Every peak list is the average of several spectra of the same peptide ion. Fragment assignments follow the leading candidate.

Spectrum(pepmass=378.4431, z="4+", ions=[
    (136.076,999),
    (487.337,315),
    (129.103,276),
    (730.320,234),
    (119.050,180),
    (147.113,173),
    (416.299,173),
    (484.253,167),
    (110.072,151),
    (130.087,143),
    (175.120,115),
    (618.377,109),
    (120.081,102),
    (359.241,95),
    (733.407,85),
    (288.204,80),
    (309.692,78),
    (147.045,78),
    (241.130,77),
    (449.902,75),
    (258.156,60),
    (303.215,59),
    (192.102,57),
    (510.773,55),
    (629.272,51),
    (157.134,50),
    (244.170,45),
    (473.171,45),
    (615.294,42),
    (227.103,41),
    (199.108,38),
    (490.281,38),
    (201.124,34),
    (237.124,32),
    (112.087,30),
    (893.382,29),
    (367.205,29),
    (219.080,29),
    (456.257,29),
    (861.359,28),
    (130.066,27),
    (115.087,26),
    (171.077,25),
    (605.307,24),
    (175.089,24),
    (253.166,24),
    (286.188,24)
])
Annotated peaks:
  147.113 y1
  303.215 y2
  416.299 y3
  487.337 y4
  244.170 y4++
  618.377 y5
  309.692 y5++
  733.407 y6
  367.205 y6++
  449.902 y11+++
  893.382 b7
  129.103 y1-H2O
  130.087 y1-NH3
  286.188 y2-NH3
  237.124 a2
  199.108 internal-PE-CO
  227.103 internal-PE
  258.156 internal-TR
  473.171 internal-PEMD
  484.253 internal-TRPE
  112.087 immonium R-NH3
  136.076 immonium Y
Proposed sequence: YTRPEMDMAIRK
Confidence: firm
Next best: none in contention
PTMs: none
Calculated mass: 1509.7432 Da
Intensity explained: 64%
Cleavages seen: 7 of 11
Protein: Probable phosphoribulokinase (prkB, P0AEX5)
Residues: 47-58
Species: Escherichia coli
Order not fixed by the main ion series: T2-M6

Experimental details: Organism of origin: Escherichia coli. The experiment used HCD for fragmentation.